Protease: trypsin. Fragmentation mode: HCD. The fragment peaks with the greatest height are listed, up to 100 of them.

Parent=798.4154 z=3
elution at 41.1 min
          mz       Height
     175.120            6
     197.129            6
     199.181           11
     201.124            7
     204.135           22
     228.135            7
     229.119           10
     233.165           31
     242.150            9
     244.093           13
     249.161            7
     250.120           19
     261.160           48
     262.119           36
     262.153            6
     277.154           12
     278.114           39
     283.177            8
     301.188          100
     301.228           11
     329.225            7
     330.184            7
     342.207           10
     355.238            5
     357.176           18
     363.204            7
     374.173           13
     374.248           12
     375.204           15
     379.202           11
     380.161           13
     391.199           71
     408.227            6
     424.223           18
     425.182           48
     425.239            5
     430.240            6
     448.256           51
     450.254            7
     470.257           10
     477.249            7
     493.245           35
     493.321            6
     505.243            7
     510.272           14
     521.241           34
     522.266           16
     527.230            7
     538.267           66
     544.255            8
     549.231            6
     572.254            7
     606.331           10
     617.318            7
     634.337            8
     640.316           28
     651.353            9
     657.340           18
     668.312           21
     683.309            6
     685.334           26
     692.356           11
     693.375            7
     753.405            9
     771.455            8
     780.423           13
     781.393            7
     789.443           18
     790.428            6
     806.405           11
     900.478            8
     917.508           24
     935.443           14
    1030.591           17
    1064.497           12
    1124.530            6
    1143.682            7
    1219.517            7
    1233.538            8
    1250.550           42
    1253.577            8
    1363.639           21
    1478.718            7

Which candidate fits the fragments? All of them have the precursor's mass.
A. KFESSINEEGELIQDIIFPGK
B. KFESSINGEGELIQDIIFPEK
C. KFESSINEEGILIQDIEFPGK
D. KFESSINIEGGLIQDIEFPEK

Option A: KFESSINEEGELIQDIIFPGK. Match counts for b and y ions: 13 for A, 2 for B, 7 for C and 2 for D.

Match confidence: 99%
Ion assignments: y2 = 204.135; y3 = 301.188; y4 = 448.256; y7 = 789.443; y8 = 917.508; y9 = 1030.591; y10 = 1143.682; b6 = 692.356; b7 = 806.405; b8 = 935.443; b9 = 1064.497; b11 = 1250.550; b12 = 1363.639; y3-H2O = 283.177; y7-H2O = 771.455; y8-NH3 = 900.478; y8-H2O++ = 450.254; b11-NH3 = 1233.538; internal INE = 357.176; internal LIQD = 470.257